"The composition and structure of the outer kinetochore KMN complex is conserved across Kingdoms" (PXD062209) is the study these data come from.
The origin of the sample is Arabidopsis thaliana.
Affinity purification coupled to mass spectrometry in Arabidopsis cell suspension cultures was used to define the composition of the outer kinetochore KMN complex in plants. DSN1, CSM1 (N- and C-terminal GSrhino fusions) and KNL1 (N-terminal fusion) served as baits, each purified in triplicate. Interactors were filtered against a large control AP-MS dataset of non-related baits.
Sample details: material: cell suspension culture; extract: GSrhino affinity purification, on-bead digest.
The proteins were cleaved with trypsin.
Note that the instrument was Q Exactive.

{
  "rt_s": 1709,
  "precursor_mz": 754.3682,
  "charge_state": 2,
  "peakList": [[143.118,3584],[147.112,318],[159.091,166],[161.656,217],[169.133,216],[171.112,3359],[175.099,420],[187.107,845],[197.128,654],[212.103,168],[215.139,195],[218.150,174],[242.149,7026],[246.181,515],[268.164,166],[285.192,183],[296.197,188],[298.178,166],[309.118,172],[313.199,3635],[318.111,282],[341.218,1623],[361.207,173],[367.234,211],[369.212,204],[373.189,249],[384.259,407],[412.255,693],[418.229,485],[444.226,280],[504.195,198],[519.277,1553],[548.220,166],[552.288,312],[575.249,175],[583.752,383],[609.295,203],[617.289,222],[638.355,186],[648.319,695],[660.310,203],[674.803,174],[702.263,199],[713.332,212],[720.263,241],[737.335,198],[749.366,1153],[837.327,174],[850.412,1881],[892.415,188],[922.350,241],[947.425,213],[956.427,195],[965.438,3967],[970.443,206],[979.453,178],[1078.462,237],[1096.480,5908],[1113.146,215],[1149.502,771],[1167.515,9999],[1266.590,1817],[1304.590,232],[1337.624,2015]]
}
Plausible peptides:
1. AVAVAMDTTETGDVK | 99%
Mods: none | Calculated monoisotopic mass: 1506.7236 Da | Bonds covered: 13 of 14 | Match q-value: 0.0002 | Precursor neutral mass: 1506.722 Da | Residues the ladder does not order: A1-V2
Annotated peaks:
143.12 → a(2)
147.11 → y(1)
171.11 → b(2)
242.15 → b(3)
246.18 → y(2)
318.11 → int AMD
341.22 → b(4)
361.21 → y(3)
373.19 → int AVAM
384.26 → a(5)
412.26 → b(5)
418.23 → y(4)
519.28 → y(5)
648.32 → y(6)
660.31 → y(13)-H2O²⁺
749.37 → y(7)
850.41 → y(8)
947.43 → y(9)-H2O
965.44 → y(9)
1078.46 → y(10)-H2O
1096.48 → y(10)
1149.50 → y(11)-H2O
1167.52 → y(11)
1266.59 → y(12)
1337.62 → y(13)